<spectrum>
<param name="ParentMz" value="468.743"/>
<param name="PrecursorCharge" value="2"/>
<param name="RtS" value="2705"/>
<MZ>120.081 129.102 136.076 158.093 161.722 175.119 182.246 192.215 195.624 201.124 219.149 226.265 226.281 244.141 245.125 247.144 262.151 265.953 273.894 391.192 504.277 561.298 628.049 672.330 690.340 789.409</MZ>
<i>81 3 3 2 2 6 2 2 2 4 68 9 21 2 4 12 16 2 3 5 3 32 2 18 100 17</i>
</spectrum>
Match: FVEGLESR [99%]
Calculated mass: 935.4712 Da; Bond coverage: 7 of 7; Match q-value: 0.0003; Protein: Signal recognition particle subunit SRP72 (CHLRE_03g182500v5, A8JH66); Location: 349-356; Protein's organism: Chlamydomonas reinhardtii; Observed mass: 935.471 Da; Residues whose order the peaks leave open: none
Peak annotations:
m/z 120.081: F immonium
m/z 158.093: y1-NH3+
m/z 175.119: y1+
m/z 219.149: a2+
m/z 244.141: y2-H2O+
m/z 245.125: y2-NH3+
m/z 247.144: b2+
m/z 262.151: y2+
m/z 391.192: y3+
m/z 504.277: y4+
m/z 561.298: y5+
m/z 672.330: y6-H2O+
m/z 690.340: y6+
m/z 789.409: y7+

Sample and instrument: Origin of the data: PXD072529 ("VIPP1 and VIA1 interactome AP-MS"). Species listed for the study: Synechocystis sp. PCC 6803 and Chlamydomonas reinhardtii. Recorded for this sample: extract: co-immunoprecipitation eluate, in-gel trypsin digest. The digesting enzyme was trypsin. These are HCD spectra.